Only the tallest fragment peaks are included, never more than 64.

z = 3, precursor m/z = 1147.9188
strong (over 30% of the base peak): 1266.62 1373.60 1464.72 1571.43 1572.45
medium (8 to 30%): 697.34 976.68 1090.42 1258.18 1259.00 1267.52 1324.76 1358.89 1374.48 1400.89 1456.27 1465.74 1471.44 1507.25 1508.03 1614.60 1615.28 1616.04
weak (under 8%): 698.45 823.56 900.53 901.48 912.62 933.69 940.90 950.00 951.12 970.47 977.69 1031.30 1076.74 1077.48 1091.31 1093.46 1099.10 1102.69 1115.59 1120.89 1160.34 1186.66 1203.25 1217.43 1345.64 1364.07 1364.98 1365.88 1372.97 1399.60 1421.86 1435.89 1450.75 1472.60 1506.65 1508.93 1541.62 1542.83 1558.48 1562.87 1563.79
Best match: TIPDKQLAAVFHTHGGPENVKFEEVPVAEPGQ, highly likely, 90%
Modifications: none | Matched intensity: 22% | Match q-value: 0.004 | From protein: Alcohol dehydrogenase (adh1, P00332) | Position in protein: 2-33 | Precursor neutral mass: 3440.735 Da | Order taken from the database: T1-I2, P3-D4, K5-V10, F11-V25, P30-Q32
Interpreted peaks: 697.34 -> y7, 1203.25 -> y22^2+, 1508.03 -> y28^2+, 1614.60 -> y30^2+, 1373.60 -> b25^2+, 1421.86 -> b26^2+, 1471.44 -> b27^2+, 1507.25 -> b28^2+, 1571.43 -> b29^2+, 698.45 -> y7 13C

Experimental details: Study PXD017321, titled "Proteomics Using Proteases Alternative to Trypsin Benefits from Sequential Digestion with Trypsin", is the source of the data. The specimen is from Schizosaccharomyces pombe OY26. Conditions of this sample: strain: oy26; material: whole cell lysate; extract: in-gel digest with AspN. The digesting enzyme was Asp-N. Spectra were acquired by CID fragmentation; the instrument was LTQ Orbitrap Elite. The fragment scans are low resolution (about ±0.5 m/z).